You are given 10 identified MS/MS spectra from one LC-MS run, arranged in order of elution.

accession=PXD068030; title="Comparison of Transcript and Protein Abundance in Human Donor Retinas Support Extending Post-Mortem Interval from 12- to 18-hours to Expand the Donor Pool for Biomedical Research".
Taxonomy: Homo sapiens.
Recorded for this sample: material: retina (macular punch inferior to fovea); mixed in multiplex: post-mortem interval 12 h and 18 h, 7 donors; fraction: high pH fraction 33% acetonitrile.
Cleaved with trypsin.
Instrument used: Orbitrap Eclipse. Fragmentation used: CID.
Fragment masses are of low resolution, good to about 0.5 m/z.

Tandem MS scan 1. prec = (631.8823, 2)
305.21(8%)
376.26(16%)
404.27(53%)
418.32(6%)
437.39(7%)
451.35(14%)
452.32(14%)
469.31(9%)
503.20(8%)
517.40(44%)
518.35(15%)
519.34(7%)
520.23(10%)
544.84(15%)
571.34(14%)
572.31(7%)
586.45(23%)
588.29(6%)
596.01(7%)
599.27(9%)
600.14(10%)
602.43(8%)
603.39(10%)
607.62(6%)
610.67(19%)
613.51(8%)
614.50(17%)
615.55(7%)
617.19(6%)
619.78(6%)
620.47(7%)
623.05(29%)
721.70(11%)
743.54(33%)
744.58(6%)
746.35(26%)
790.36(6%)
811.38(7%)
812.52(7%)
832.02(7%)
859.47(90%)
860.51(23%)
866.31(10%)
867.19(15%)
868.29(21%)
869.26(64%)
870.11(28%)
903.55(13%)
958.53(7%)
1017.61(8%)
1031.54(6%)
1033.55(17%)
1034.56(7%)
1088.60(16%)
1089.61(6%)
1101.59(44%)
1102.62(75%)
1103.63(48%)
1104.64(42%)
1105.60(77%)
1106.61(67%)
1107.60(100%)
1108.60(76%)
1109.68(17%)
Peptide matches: {"(tmtpro)-VLLLC(cam)NAR": 0.99}
Intensity explained: 29%; Protein's organism: Homo sapiens; Stretches of unproven order: none
Identified fragments:
305.21(8%) ?
376.26(16%) a1
404.27(53%) b1
418.32(6%) ?
437.39(7%) ?
451.35(14%) ?
452.32(14%) ?
469.31(9%) ?
503.20(8%) y4-NH3
517.40(44%) b2
518.35(15%) b2 M+1
519.34(7%) ?
520.23(10%) y4
544.84(15%) ?
571.34(14%) ?
572.31(7%) ?
586.45(23%) ?
588.29(6%) ?
596.01(7%) ?
599.27(9%) ?
600.14(10%) ?
602.43(8%) a3
603.39(10%) ?
607.62(6%) ?
610.67(19%) ?
613.51(8%) ?
614.50(17%) ?
615.55(7%) ?
617.19(6%) ?
619.78(6%) ?
620.47(7%) ?
623.05(29%) prec-H2O++
721.70(11%) ?
743.54(33%) b4
744.58(6%) b4 M+1
746.35(26%) y6
790.36(6%) ?
811.38(7%) ?
812.52(7%) ?
832.02(7%) ?
859.47(90%) y7
860.51(23%) y7 M+1
866.31(10%) ?
867.19(15%) ?
868.29(21%) ?
869.26(64%) ?
870.11(28%) ?
903.55(13%) b5
958.53(7%) ?
1017.61(8%) b6
1031.54(6%) ?
1033.55(17%) ?
1034.56(7%) ?
1088.60(16%) b7
1089.61(6%) b7 M+1
1101.59(44%) ?
1102.62(75%) ?
1103.63(48%) ?
1104.64(42%) ?
1105.60(77%) ?
1106.61(67%) ?
1107.60(100%) ?
1108.60(76%) ?
1109.68(17%) ?

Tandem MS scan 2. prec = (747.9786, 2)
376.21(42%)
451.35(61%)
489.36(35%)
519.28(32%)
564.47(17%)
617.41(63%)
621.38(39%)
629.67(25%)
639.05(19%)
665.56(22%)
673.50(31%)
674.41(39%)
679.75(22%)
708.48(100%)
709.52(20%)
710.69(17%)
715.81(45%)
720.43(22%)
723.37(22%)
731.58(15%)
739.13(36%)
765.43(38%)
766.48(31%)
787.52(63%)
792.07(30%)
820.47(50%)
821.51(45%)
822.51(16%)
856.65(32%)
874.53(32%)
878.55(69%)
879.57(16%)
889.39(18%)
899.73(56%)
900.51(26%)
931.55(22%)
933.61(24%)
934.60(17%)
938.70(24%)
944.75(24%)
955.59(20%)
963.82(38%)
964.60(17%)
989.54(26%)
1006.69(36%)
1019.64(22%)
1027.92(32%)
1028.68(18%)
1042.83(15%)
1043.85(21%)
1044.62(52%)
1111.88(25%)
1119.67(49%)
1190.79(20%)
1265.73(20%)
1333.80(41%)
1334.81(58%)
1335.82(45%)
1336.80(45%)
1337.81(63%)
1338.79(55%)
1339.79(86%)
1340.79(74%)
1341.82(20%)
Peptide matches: {"(tmtpro)-ALQGISGLK(tmtpro)": 0.99}
Intensity explained: 39%; Protein's organism: Homo sapiens; Stretches of unproven order: none
Identified fragments:
376.21(42%) b1
451.35(61%) y1
489.36(35%) b2
519.28(32%) ?
564.47(17%) y2
617.41(63%) b3
621.38(39%) y3
629.67(25%) ?
639.05(19%) ?
665.56(22%) ?
673.50(31%) ?
674.41(39%) b4
679.75(22%) ?
708.48(100%) y4
709.52(20%) y4 M+1
710.69(17%) ?
715.81(45%) ?
720.43(22%) ?
723.37(22%) ?
731.58(15%) ?
739.13(36%) prec-H2O++
765.43(38%) ?
766.48(31%) ?
787.52(63%) b5
792.07(30%) ?
820.47(50%) ?
821.51(45%) y5
822.51(16%) y5 M+1
856.65(32%) ?
874.53(32%) b6
878.55(69%) y6
879.57(16%) y6 M+1
889.39(18%) ?
899.73(56%) ?
900.51(26%) ?
931.55(22%) b7
933.61(24%) ?
934.60(17%) ?
938.70(24%) ?
944.75(24%) ?
955.59(20%) ?
963.82(38%) ?
964.60(17%) ?
989.54(26%) y7-NH3
1006.69(36%) y7
1019.64(22%) ?
1027.92(32%) ?
1028.68(18%) ?
1042.83(15%) ?
1043.85(21%) ?
1044.62(52%) b8
1111.88(25%) ?
1119.67(49%) y8
1190.79(20%) ?
1265.73(20%) ?
1333.80(41%) ?
1334.81(58%) ?
1335.82(45%) ?
1336.80(45%) ?
1337.81(63%) ?
1338.79(55%) ?
1339.79(86%) ?
1340.79(74%) ?
1341.82(20%) ?

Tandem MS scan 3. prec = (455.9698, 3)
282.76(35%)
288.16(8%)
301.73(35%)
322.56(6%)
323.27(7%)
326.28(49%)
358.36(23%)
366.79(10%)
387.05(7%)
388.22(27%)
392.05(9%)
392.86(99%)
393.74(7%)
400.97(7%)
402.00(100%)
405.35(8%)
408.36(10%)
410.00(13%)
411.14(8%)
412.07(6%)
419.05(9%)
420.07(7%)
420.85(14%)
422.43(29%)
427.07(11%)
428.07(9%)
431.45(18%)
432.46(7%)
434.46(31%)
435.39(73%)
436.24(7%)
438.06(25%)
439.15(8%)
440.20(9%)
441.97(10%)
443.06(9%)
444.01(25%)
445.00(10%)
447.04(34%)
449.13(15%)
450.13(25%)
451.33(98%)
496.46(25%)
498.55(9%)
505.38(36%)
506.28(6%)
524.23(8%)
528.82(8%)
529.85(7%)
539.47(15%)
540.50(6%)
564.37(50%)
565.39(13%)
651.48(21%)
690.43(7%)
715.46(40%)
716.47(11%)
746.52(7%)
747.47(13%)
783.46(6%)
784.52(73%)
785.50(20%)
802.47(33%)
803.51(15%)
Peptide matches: {"(tmtpro)-SIPLSIK(tmtpro)": 0.85, "(tmtpro)-SLPLSLK(tmtpro)": 0.10}
Leucine and isoleucine cannot be told apart here.
Intensity explained: 50%; Stretches of unproven order: S1-I2, P3-L4
Identified fragments (first sequence):
282.76(35%) y2++
288.16(8%) ?
301.73(35%) ?
322.56(6%) ?
323.27(7%) ?
326.28(49%) y3++
358.36(23%) b4++
366.79(10%) ?
387.05(7%) ?
388.22(27%) ?
392.05(9%) ?
392.86(99%) b5-H2O++
393.74(7%) ?
400.97(7%) ?
402.00(100%) b5++
405.35(8%) ?
408.36(10%) ?
410.00(13%) ?
411.14(8%) ?
412.07(6%) ?
419.05(9%) ?
420.07(7%) ?
420.85(14%) ?
422.43(29%) ?
427.07(11%) ?
428.07(9%) ?
431.45(18%) y5++
432.46(7%) ?
434.46(31%) ?
435.39(73%) ?
436.24(7%) ?
438.06(25%) ?
439.15(8%) ?
440.20(9%) ?
441.97(10%) ?
443.06(9%) ?
444.01(25%) ?
445.00(10%) ?
447.04(34%) ?
449.13(15%) ?
450.13(25%) prec-H2O+++
451.33(98%) y1
496.46(25%) ?
498.55(9%) ?
505.38(36%) b2
506.28(6%) b2 M+1
524.23(8%) ?
528.82(8%) ?
529.85(7%) ?
539.47(15%) ?
540.50(6%) ?
564.37(50%) y2
565.39(13%) y2 M+1
651.48(21%) y3
690.43(7%) ?
715.46(40%) b4
716.47(11%) b4 M+1
746.52(7%) y4-H2O
747.47(13%) y4-NH3
783.46(6%) ?
784.52(73%) ?
785.50(20%) ?
802.47(33%) b5
803.51(15%) b5 M+1

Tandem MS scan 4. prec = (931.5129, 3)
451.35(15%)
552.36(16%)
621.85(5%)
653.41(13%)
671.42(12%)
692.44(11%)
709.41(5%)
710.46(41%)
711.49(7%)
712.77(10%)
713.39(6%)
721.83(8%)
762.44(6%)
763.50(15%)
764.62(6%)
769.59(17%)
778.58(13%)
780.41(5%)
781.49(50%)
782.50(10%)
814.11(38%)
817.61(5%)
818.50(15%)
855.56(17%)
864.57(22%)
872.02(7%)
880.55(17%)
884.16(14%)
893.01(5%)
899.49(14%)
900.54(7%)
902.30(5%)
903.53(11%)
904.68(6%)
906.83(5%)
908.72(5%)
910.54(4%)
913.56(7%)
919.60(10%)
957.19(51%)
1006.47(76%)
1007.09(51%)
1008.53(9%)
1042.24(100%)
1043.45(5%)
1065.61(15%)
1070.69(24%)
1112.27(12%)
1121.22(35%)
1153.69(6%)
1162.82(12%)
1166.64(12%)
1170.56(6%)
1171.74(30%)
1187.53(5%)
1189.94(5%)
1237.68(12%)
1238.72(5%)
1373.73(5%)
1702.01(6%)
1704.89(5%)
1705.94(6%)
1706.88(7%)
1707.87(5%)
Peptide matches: {"(tmtpro)-C(cam)LAIHPDMVTIATGQVAGTTK(tmtpro)": 0.99}
Intensity explained: 78%; Protein's organism: Homo sapiens; Stretches of unproven order: C1-I4, P6-M8
Identified fragments:
451.35(15%) y1
552.36(16%) y2
621.85(5%) b8++
653.41(13%) y3
671.42(12%) b9++
692.44(11%) y4-H2O
709.41(5%) ?
710.46(41%) y4
711.49(7%) y4 M+1
712.77(10%) ?
713.39(6%) ?
721.83(8%) b10++
762.44(6%) b4
763.50(15%) y5-H2O
764.62(6%) y5-H2O M+1
769.59(17%) b11-H2O++
778.58(13%) b11++
780.41(5%) ?
781.49(50%) y5
782.50(10%) y5 M+1
814.11(38%) b12++
817.61(5%) ?
818.50(15%) ?
855.56(17%) b13-H2O++
864.57(22%) b13++
872.02(7%) ?
880.55(17%) y6
884.16(14%) b14-H2O++
893.01(5%) b14++
899.49(14%) b5
900.54(7%) b5 M+1
902.30(5%) ?
903.53(11%) ?
904.68(6%) ?
906.83(5%) ?
908.72(5%) ?
910.54(4%) ?
913.56(7%) ?
919.60(10%) ?
957.19(51%) b15++
1006.47(76%) b16++
1007.09(51%) ?
1008.53(9%) y7
1042.24(100%) b17++
1043.45(5%) ?
1065.61(15%) y8
1070.69(24%) b18++
1112.27(12%) b19-H2O++
1121.22(35%) b19++
1153.69(6%) ?
1162.82(12%) b20-H2O++
1166.64(12%) y9
1170.56(6%) ?
1171.74(30%) b20++
1187.53(5%) ?
1189.94(5%) ?
1237.68(12%) y10
1238.72(5%) y10 M+1
1373.73(5%) ?
1702.01(6%) ?
1704.89(5%) ?
1705.94(6%) ?
1706.88(7%) ?
1707.87(5%) ?

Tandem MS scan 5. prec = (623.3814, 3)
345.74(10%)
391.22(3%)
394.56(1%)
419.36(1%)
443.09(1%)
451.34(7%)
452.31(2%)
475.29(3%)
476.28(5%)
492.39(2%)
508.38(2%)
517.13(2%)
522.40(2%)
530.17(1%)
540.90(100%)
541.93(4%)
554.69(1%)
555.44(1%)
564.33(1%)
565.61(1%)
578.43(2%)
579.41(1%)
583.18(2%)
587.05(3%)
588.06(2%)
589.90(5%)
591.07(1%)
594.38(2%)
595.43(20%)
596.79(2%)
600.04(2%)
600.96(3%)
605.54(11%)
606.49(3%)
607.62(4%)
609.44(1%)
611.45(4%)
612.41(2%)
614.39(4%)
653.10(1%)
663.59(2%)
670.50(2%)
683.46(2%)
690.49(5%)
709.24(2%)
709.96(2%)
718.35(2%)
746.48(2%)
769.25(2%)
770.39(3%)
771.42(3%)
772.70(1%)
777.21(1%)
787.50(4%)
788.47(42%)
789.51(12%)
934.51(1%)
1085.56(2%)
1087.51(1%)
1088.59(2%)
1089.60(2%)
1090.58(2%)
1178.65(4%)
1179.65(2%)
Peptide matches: {"(tmtpro)-SWPIPPPVPAAK(tmtpro)": 0.99}
Intensity explained: 59%; Protein's organism: Homo sapiens; Stretches of unproven order: S1-I4, P9-A10
Identified fragments:
345.74(10%) y4++
391.22(3%) ?
394.56(1%) ?
419.36(1%) ?
443.09(1%) ?
451.34(7%) y1
452.31(2%) y1 M+1
475.29(3%) ?
476.28(5%) ?
492.39(2%) ?
508.38(2%) ?
517.13(2%) ?
522.40(2%) y2
530.17(1%) ?
540.90(100%) y8++
541.93(4%) ?
554.69(1%) ?
555.44(1%) ?
564.33(1%) ?
565.61(1%) ?
578.43(2%) ?
579.41(1%) ?
583.18(2%) ?
587.05(3%) ?
588.06(2%) ?
589.90(5%) b8++
591.07(1%) ?
594.38(2%) ?
595.43(20%) ?
596.79(2%) ?
600.04(2%) ?
600.96(3%) ?
605.54(11%) ?
606.49(3%) ?
607.62(4%) ?
609.44(1%) ?
611.45(4%) ?
612.41(2%) ?
614.39(4%) ?
653.10(1%) ?
663.59(2%) ?
670.50(2%) ?
683.46(2%) ?
690.49(5%) y4
709.24(2%) ?
709.96(2%) ?
718.35(2%) ?
746.48(2%) ?
769.25(2%) ?
770.39(3%) b4-H2O
771.42(3%) ?
772.70(1%) ?
777.21(1%) ?
787.50(4%) ?
788.47(42%) b4
789.51(12%) y5
934.51(1%) ?
1085.56(2%) ?
1087.51(1%) ?
1088.59(2%) ?
1089.60(2%) ?
1090.58(2%) ?
1178.65(4%) b8
1179.65(2%) b8 M+1

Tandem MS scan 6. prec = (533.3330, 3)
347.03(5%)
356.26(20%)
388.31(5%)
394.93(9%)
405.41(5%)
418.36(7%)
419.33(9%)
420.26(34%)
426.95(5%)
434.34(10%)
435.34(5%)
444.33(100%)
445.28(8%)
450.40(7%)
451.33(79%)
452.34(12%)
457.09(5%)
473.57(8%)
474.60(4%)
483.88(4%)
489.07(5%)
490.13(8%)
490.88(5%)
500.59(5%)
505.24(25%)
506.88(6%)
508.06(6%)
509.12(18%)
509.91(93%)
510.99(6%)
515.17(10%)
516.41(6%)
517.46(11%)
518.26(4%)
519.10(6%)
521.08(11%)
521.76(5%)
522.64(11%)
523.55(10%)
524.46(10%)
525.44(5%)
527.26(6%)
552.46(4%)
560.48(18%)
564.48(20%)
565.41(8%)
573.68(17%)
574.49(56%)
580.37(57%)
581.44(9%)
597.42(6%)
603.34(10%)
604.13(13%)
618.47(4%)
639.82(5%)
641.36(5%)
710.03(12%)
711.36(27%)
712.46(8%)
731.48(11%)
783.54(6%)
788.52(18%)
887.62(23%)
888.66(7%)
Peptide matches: {"(tmtpro)-TVLLGVMEK(tmtpro)": 0.99}
Intensity explained: 60%; Protein's organism: Homo sapiens; Stretches of unproven order: T1-V2
Identified fragments:
347.03(5%) ?
356.26(20%) y3++
388.31(5%) ?
394.93(9%) b5++
405.41(5%) ?
418.36(7%) ?
419.33(9%) ?
420.26(34%) ?
426.95(5%) ?
434.34(10%) y5++ or y1-NH3
435.34(5%) ?
444.33(100%) b6++
445.28(8%) ?
450.40(7%) ?
451.33(79%) y1
452.34(12%) y1 M+1
457.09(5%) ?
473.57(8%) ?
474.60(4%) ?
483.88(4%) ?
489.07(5%) ?
490.13(8%) ?
490.88(5%) y6++
500.59(5%) ?
505.24(25%) b2
506.88(6%) ?
508.06(6%) ?
509.12(18%) ?
509.91(93%) b7++
510.99(6%) ?
515.17(10%) ?
516.41(6%) ?
517.46(11%) ?
518.26(4%) ?
519.10(6%) ?
521.08(11%) ?
521.76(5%) ?
522.64(11%) ?
523.55(10%) ?
524.46(10%) ?
525.44(5%) ?
527.26(6%) ?
552.46(4%) ?
560.48(18%) ?
564.48(20%) ?
565.41(8%) ?
573.68(17%) ?
574.49(56%) b8++
580.37(57%) y2
581.44(9%) y2 M+1
597.42(6%) ?
603.34(10%) ?
604.13(13%) ?
618.47(4%) b3
639.82(5%) ?
641.36(5%) ?
710.03(12%) ?
711.36(27%) y3
712.46(8%) y3 M+1
731.48(11%) b4
783.54(6%) ?
788.52(18%) b5
887.62(23%) b6
888.66(7%) b6 M+1

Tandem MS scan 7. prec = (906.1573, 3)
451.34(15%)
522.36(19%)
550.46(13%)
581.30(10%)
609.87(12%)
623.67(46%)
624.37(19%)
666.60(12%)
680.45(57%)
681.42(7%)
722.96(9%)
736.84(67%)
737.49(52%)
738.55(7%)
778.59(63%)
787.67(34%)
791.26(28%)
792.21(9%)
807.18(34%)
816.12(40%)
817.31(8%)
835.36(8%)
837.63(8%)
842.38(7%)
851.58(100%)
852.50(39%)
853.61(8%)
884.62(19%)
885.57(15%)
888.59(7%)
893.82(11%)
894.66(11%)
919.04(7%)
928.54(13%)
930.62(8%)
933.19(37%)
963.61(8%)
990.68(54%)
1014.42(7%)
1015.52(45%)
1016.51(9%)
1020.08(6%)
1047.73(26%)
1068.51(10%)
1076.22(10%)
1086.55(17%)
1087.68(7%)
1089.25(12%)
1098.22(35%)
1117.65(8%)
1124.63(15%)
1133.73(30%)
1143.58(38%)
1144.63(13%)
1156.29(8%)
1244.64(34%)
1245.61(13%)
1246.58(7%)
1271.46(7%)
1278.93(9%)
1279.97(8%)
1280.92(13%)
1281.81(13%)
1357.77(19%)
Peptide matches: {"(tmtpro)-FEPIHGNFLLTGAYDNTAK(tmtpro)": 0.99}
Intensity explained: 75%; Protein's organism: Homo sapiens; Stretches of unproven order: F1-E2, G6-N7, F8-L9
Identified fragments:
451.34(15%) y1
522.36(19%) y2
550.46(13%) b7++
581.30(10%) b2
609.87(12%) ?
623.67(46%) ?
624.37(19%) ?
666.60(12%) ?
680.45(57%) b9++
681.42(7%) ?
722.96(9%) ?
736.84(67%) b10++
737.49(52%) y4
738.55(7%) y4 M+1
778.59(63%) b11-H2O++
787.67(34%) b11++
791.26(28%) ?
792.21(9%) ?
807.18(34%) b12-H2O++
816.12(40%) b12++
817.31(8%) ?
835.36(8%) y5-NH3
837.63(8%) ?
842.38(7%) b13-H2O++
851.58(100%) b13++
852.50(39%) y5
853.61(8%) y5 M+1
884.62(19%) ?
885.57(15%) ?
888.59(7%) ?
893.82(11%) ?
894.66(11%) ?
919.04(7%) ?
928.54(13%) b5
930.62(8%) ?
933.19(37%) b14++
963.61(8%) y15++
990.68(54%) b15++
1014.42(7%) ?
1015.52(45%) y6
1016.51(9%) y6 M+1
1020.08(6%) y16++
1047.73(26%) b16++
1068.51(10%) y17++ or y7-H2O
1076.22(10%) ?
1086.55(17%) y7
1087.68(7%) y7 M+1
1089.25(12%) b17-H2O++
1098.22(35%) b17++
1117.65(8%) ?
1124.63(15%) ?
1133.73(30%) b18++
1143.58(38%) y8
1144.63(13%) y8 M+1
1156.29(8%) ?
1244.64(34%) y9
1245.61(13%) y9 M+1
1246.58(7%) ?
1271.46(7%) ?
1278.93(9%) ?
1279.97(8%) ?
1280.92(13%) ?
1281.81(13%) ?
1357.77(19%) y10

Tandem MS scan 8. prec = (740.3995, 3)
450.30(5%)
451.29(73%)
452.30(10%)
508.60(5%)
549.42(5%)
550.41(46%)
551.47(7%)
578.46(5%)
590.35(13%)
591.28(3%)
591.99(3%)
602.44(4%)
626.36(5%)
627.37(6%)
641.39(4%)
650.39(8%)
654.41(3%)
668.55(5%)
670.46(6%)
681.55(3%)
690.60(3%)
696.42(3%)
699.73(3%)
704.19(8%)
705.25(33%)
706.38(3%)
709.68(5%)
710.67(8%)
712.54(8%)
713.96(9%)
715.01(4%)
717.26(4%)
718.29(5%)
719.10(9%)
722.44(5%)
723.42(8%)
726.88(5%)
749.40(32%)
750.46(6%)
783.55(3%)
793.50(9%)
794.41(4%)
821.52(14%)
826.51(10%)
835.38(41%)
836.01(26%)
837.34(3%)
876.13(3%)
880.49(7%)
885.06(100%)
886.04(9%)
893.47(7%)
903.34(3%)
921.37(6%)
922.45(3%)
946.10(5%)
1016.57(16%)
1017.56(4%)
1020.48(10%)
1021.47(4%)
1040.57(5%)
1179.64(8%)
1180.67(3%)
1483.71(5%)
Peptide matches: {"(tmtpro)-VMDVPGLYC(cam)SGWVK(tmtpro)": 0.99}
Intensity explained: 61%; Protein's organism: Homo sapiens; Stretches of unproven order: V1-D3, P5-L7
Identified fragments:
450.30(5%) ?
451.29(73%) y1
452.30(10%) y1 M+1
508.60(5%) ?
549.42(5%) ?
550.41(46%) y2
551.47(7%) y2 M+1
578.46(5%) ?
590.35(13%) b8++
591.28(3%) ?
591.99(3%) ?
602.44(4%) y7++
626.36(5%) ?
627.37(6%) ?
641.39(4%) ?
650.39(8%) b3
654.41(3%) ?
668.55(5%) ?
670.46(6%) b9++
681.55(3%) ?
690.60(3%) ?
696.42(3%) ?
699.73(3%) ?
704.19(8%) ?
705.25(33%) ?
706.38(3%) ?
709.68(5%) ?
710.67(8%) ?
712.54(8%) ?
713.96(9%) b10++
715.01(4%) ?
717.26(4%) ?
718.29(5%) ?
719.10(9%) ?
722.44(5%) ?
723.42(8%) ?
726.88(5%) ?
749.40(32%) b4
750.46(6%) b4 M+1
783.55(3%) ?
793.50(9%) y4
794.41(4%) y4 M+1
821.52(14%) ?
826.51(10%) b12-H2O++
835.38(41%) b12++
836.01(26%) ?
837.34(3%) ?
876.13(3%) ?
880.49(7%) y5
885.06(100%) b13++
886.04(9%) ?
893.47(7%) ?
903.34(3%) ?
921.37(6%) ?
922.45(3%) ?
946.10(5%) ?
1016.57(16%) b7
1017.56(4%) b7 M+1
1020.48(10%) ?
1021.47(4%) ?
1040.57(5%) y6
1179.64(8%) b8
1180.67(3%) b8 M+1
1483.71(5%) b11

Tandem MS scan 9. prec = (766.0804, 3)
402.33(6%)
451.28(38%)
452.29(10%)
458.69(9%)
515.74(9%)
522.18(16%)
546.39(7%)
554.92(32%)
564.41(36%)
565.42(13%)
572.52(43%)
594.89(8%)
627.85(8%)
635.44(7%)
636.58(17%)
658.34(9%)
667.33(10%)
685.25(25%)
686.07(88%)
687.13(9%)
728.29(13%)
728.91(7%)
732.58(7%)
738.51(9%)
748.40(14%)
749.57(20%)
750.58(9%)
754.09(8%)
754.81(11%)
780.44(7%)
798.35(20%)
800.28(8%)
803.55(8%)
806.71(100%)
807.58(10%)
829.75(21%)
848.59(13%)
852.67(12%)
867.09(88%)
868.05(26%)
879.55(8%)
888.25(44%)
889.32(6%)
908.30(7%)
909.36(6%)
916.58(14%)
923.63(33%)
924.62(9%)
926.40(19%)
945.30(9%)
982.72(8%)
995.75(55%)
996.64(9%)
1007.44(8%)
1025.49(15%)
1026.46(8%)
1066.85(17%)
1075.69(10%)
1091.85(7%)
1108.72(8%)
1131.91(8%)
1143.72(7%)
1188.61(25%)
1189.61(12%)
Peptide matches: {"(tmtpro)-SVLQAINLQVQIYNTC(cam)Q": 0.90}
Intensity explained: 46%; Protein's organism: Homo sapiens; Stretches of unproven order: S1-Q4, N7-L8
Identified fragments:
402.33(6%) b5++
451.28(38%) ?
452.29(10%) ?
458.69(9%) ?
515.74(9%) ?
522.18(16%) y4
546.39(7%) ?
554.92(32%) ?
564.41(36%) ?
565.42(13%) ?
572.52(43%) b8++
594.89(8%) ?
627.85(8%) ?
635.44(7%) ?
636.58(17%) b9++
658.34(9%) ?
667.33(10%) ?
685.25(25%) y5
686.07(88%) b10++
687.13(9%) ?
728.29(13%) ?
728.91(7%) ?
732.58(7%) b4
738.51(9%) ?
748.40(14%) ?
749.57(20%) ?
750.58(9%) ?
754.09(8%) ?
754.81(11%) ?
780.44(7%) y6-H2O
798.35(20%) y6
800.28(8%) ?
803.55(8%) b5
806.71(100%) b12++
807.58(10%) ?
829.75(21%) ?
848.59(13%) ?
852.67(12%) ?
867.09(88%) ?
868.05(26%) ?
879.55(8%) ?
888.25(44%) b13++
889.32(6%) ?
908.30(7%) y7-H2O
909.36(6%) ?
916.58(14%) b6
923.63(33%) ?
924.62(9%) ?
926.40(19%) y7
945.30(9%) b14++
982.72(8%) ?
995.75(55%) b15++
996.64(9%) ?
1007.44(8%) y8-H2O
1025.49(15%) y8
1026.46(8%) y8 M+1
1066.85(17%) ?
1075.69(10%) b16++
1091.85(7%) ?
1108.72(8%) ?
1131.91(8%) ?
1143.72(7%) b8
1188.61(25%) ?
1189.61(12%) ?

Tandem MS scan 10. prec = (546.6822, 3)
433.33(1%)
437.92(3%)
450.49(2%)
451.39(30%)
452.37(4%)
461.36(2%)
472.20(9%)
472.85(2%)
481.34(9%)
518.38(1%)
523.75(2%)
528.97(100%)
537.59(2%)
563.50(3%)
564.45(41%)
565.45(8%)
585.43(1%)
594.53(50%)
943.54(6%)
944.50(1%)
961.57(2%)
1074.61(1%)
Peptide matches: {"(tmtpro)-LDVLESLIK(tmtpro)": 0.85}
Intensity explained: 94%; Protein's organism: Homo sapiens; Stretches of unproven order: L1-E5
Identified fragments:
433.33(1%) ?
437.92(3%) b5++
450.49(2%) ?
451.39(30%) y1
452.37(4%) y1 M+1
461.36(2%) ?
472.20(9%) b6-H2O++
472.85(2%) ?
481.34(9%) b6++
518.38(1%) ?
523.75(2%) ?
528.97(100%) b7-H2O++
537.59(2%) ?
563.50(3%) ?
564.45(41%) y2
565.45(8%) y2 M+1
585.43(1%) ?
594.53(50%) b8++
943.54(6%) b6-H2O
944.50(1%) b6-H2O M+1
961.57(2%) b6
1074.61(1%) b7